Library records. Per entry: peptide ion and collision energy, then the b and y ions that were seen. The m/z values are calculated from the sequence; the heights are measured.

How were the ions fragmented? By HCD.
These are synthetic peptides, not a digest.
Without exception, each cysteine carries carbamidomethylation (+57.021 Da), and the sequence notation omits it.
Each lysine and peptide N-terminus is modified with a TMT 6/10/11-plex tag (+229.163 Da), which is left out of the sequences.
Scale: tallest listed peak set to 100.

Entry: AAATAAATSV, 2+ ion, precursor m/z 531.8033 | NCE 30
118.086	7	y1
205.118	55	y2
301.207	3	b1
306.166	14	y3
372.244	3	b2
443.282	8	b3
544.329	21	b4
615.366	84	b5
686.403	100	b6
757.441	77	b7
858.488	25	b8

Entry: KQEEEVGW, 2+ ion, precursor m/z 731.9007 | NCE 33
205.097	5	y1
262.119	9	y2
361.187	1	y3
487.290	18	b4^2+
551.811	100	b5^2+
587.428	2	b1
601.345	45	b6^2+
629.856	35	b7^2+
715.487	1	b2
844.529	1	b3
973.572	2	b4
1102.615	7	b5
1201.683	2	b6
1258.704	1	b7

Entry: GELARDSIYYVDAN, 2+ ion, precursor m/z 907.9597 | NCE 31
133.061	6	y1
204.098	4	y2
287.192	1	b1
319.125	2	y3
416.234	4	b2
418.193	2	y4
479.761	2	b7^2+
529.318	2	b3
536.303	3	b8^2+
581.257	1	y5
600.355	1	b4
617.835	14	b9^2+
699.367	31	b10^2+
748.901	21	b11^2+
806.414	100	b12^2+
841.933	20	b13^2+
871.484	4	b6
1071.600	2	b8
1234.663	2	b9
1397.726	2	b10

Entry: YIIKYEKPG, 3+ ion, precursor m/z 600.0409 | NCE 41
173.092	21	y2
393.234	100	b1
488.833	25	b4^2+
506.318	91	b2
530.350	41	y3
570.365	13	b5^2+
590.361	20	y6^2+
619.402	50	b3
634.886	51	b6^2+
646.903	29	y7^2+
659.393	23	y4
703.445	29	y8^2+
976.660	9	b4
1139.723	7	b5
1179.714	8	y6
1268.766	10	b6
1292.798	3	y7

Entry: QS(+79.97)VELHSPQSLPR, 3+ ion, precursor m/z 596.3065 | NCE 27
175.119	9	y1
272.172	9	y2
349.203	28	y6^2+
392.719	9	y7^2+
461.249	32	y8^2+
472.288	8	y4
502.244	54	b6^2+
517.791	28	y9^2+
525.227	4	b2
545.760	53	b7^2+
582.312	10	y10^2+
600.346	7	y5
631.846	12	y11^2+
697.399	100	y6
753.338	21	b4
784.431	54	y7
866.422	19	b5
921.490	7	y8
1003.481	3	b6

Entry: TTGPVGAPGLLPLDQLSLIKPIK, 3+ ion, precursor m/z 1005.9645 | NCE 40
331.218	18	b1
376.276	35	y1
432.266	16	b2
472.339	9	y4^2+
489.287	29	b3
489.360	5	y2
528.881	6	y5^2+
585.423	8	y6^2+
586.413	88	y3
628.939	8	y7^2+
685.408	29	b5
742.430	59	b6
749.510	6	y9^2+
807.024	3	y10^2+
813.467	100	b7
910.520	2	b8
912.092	13	y12^2+
943.670	36	y4
967.541	32	b9
1056.755	13	y5
1080.625	35	b10
1102.213	3	y16^2+
1169.839	7	y6
1193.709	32	b11
1215.740	2	b20^2+
1256.871	15	y7
1369.955	4	y8
1403.846	1	b13
1498.013	3	y9
1518.873	3	b14
1613.040	3	y10
1726.124	1	y11
1823.177	7	y12

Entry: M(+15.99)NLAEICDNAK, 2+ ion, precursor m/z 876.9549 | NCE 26
376.276	33	y1
377.206	17	b1
447.313	8	y2
491.249	8	b2
561.356	100	y3
604.333	17	b3
675.370	17	b4
804.412	25	b5
917.496	25	b6
949.497	33	y6
1078.540	25	y7
1149.577	33	y8
1192.554	67	b8
1262.661	8	y9
1376.704	25	y10

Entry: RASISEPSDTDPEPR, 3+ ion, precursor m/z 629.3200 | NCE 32
175.119	2	y1
272.172	32	y2
372.732	2	b5^2+
437.253	17	b6^2+
485.780	4	b7^2+
498.267	70	y4
507.230	5	y9^2+
529.296	3	b8^2+
586.809	21	b9^2+
613.294	1	y5
637.333	3	b10^2+
657.424	1	b4
694.846	100	b11^2+
714.342	4	y6
743.373	1	b12^2+
744.457	1	b5
807.894	14	b13^2+
829.369	2	y7
873.499	9	b6
916.401	3	y8
1013.453	7	y9
1388.686	1	b11

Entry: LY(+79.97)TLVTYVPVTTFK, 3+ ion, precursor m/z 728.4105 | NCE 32
343.254	1	b1
376.276	24	y1
461.284	32	y6^2+
510.818	2	y7^2+
523.344	23	y2
586.284	2	b2
624.392	24	y3
687.332	6	b3
725.440	42	y4
800.416	25	b4
824.508	9	y5
899.484	26	b5
921.561	100	y6
1000.532	12	b6
1020.629	3	y7
1163.595	6	b7
1262.663	18	b8

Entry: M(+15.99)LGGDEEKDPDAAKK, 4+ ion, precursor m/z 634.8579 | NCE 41
367.270	2	y2^2+
376.276	13	y1
377.206	4	b1
402.789	4	y3^2+
438.308	65	y4^2+
490.290	1	b2
495.821	3	y5^2+
520.662	3	y8^3+
544.347	100	y6^2+
563.677	3	y9^3+
606.691	10	y10^3+
664.040	2	y12^3+
683.047	8	y13^3+
719.360	1	b5
720.742	6	y14^3+
725.368	5	b9^2+
733.534	2	y2
804.571	2	y3
875.608	4	y4
990.635	1	y5
1024.067	2	y13^2+
1081.074	10	b14^2+
1087.688	7	y6